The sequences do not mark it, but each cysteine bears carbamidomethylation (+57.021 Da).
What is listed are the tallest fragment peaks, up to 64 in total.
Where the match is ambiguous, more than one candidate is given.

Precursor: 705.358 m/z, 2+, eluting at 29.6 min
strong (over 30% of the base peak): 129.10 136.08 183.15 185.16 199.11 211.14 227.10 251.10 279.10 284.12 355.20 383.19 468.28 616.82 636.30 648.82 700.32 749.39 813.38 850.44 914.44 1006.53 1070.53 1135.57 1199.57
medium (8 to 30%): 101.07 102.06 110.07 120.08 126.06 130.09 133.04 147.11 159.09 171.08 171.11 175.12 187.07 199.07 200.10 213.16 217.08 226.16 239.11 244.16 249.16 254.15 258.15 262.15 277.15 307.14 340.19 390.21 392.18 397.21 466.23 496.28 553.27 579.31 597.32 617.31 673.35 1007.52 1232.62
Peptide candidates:
#1 LPEGVTIM(ox)YQSR, 99%
Intensity explained: 59% | Cleavages seen: 10 of 11 | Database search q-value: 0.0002 | Measured neutral mass: 1408.701 Da
Marked peaks:
mz,ion
101.07,Q immonium
102.06,E immonium
136.08,Y immonium
175.12,y1
183.15,a2
211.14,b2
258.15,GVT internal
262.15,y2
284.12,PEG internal
340.19,b3
383.19,PEGV internal
390.21,y3
397.21,b4
468.28,a5
496.28,b5
553.27,y4
579.31,b6-H2O
597.32,b6
616.82,y11-CH4SO^2
636.30,y5-CH4SO
648.82,y11^2
673.35,precursor-CH4SO^2
749.39,y6-CH4SO
813.38,y6
850.44,y7-CH4SO
914.44,y7
1006.53,y9-CH4SO
1070.53,y9
1135.57,y10-CH4SO
1199.57,y10
1232.62,y11-CH4SO

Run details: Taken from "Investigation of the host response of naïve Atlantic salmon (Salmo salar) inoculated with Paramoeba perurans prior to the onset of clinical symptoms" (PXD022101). Sample species: Salmo salar. Sample conditions: material: blood serum. The proteins had been digested by trypsin. Instrument: Q Exactive, HCD.